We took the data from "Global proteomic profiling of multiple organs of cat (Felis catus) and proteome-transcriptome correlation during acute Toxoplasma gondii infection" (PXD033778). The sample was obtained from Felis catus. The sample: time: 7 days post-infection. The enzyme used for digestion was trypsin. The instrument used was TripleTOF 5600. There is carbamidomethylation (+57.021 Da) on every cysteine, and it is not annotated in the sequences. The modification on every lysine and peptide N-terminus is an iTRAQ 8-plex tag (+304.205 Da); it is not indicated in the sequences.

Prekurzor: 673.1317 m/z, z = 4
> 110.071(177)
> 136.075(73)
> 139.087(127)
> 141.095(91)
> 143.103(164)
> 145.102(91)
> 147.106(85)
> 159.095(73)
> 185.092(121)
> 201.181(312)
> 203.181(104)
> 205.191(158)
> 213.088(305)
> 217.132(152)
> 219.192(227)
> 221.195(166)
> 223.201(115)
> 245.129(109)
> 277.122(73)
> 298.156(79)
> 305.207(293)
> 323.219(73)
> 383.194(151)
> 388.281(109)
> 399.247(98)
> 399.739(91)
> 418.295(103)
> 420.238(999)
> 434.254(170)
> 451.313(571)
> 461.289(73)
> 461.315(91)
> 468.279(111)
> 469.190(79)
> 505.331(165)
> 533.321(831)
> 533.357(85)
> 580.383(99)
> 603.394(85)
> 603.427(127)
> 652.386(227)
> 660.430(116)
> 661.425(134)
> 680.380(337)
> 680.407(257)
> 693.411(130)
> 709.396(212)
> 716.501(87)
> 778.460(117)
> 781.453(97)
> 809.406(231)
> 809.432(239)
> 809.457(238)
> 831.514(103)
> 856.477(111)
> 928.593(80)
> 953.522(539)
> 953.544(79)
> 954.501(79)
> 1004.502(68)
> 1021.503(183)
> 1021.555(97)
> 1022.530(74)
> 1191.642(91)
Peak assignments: int PF-CO at 217.13 | int PF at 245.13 | b1 at 420.24 | y1 at 451.31 | a2 at 505.33 | b2 at 533.32 | a3 at 652.39 | b3 at 680.38 | y6++ at 693.41 | y3 at 709.40 | y8++ at 778.46 | b4 at 809.43 | y4 at 856.48 | y5 at 953.52 | b6 at 1021.50 | b8 at 1191.64
Candidate: DLFEPDLGIKPFEEK
Confidence in the match: confident
Lower-ranked matches: none close
PTMs: only the fixed ones
Error: -6.1 ppm
Intensity explained: 45%
Organism: Felis catus
Neutral mass: 2688.498 Da
Order taken from the database: P5-D6